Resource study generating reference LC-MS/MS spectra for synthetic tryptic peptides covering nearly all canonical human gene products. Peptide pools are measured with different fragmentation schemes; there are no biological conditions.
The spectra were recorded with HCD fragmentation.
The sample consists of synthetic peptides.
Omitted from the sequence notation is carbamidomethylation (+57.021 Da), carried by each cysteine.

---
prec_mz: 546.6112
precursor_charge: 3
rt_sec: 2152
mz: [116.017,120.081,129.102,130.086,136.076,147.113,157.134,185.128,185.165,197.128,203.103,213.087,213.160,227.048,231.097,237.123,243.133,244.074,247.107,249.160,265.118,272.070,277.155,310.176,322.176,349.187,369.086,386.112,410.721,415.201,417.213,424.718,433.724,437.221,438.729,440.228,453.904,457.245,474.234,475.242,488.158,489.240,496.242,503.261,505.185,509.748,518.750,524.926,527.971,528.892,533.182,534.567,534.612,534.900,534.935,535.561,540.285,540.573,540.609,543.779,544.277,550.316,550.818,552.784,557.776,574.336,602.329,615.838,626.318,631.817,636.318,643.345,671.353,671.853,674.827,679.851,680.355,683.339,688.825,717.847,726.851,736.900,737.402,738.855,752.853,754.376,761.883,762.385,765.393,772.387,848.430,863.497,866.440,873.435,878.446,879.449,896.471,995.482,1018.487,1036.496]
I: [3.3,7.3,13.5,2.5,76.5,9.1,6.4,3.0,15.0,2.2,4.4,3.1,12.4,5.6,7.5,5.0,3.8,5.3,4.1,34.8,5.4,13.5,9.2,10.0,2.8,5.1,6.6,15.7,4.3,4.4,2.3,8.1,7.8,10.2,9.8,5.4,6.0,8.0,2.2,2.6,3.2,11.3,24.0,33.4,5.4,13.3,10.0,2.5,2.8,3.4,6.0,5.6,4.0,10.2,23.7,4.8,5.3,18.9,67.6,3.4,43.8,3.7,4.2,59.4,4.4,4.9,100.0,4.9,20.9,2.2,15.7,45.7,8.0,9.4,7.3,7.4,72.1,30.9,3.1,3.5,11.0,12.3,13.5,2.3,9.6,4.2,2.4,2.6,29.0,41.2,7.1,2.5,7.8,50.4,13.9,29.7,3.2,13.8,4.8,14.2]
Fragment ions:
120.081 → immonium F
129.102 → y1-H2O
130.086 → y1-NH3
136.076 → immonium Y
147.113 → y1
203.103 → internal-TE-CO
213.087 → internal-TE-H2O
231.097 → internal-TE
237.123 → internal-YT-CO
247.107 → internal-YT-H2O
265.118 → internal-YT
310.176 → y2
322.176 → y5++
349.187 → b3
417.213 → internal-YPGV
424.718 → b8-H2O++
433.724 → b8++
437.221 → y7++
457.245 → y3
489.240 → b9-H2O++
503.261 → b5
509.748 → y8-H2O++
518.750 → y8++
540.609 → parent-H2O+++
544.277 → y4
574.336 → a6
602.329 → b6
626.318 → y5-NH3
636.318 → y11-H2O++
643.345 → y5
717.847 → y12-H2O++
726.851 → y12++
737.402 → a7
754.376 → y6-H2O
765.393 → b7
772.387 → y6
848.430 → b8-H2O
866.440 → b8
873.435 → y7
995.482 → b9
1018.487 → y8-H2O
1036.496 → y8
Suggested sequence: KGYPGVYTEVSFYK
Confidence: 0.99
Also possible: none close
Molecular formula: C79H112N16O22
Theoretical neutral mass: 1636.8137 Da
Share of listed intensity explained: 56%
Cleavages seen: 11 of 13
Observed mass: 1636.812 Da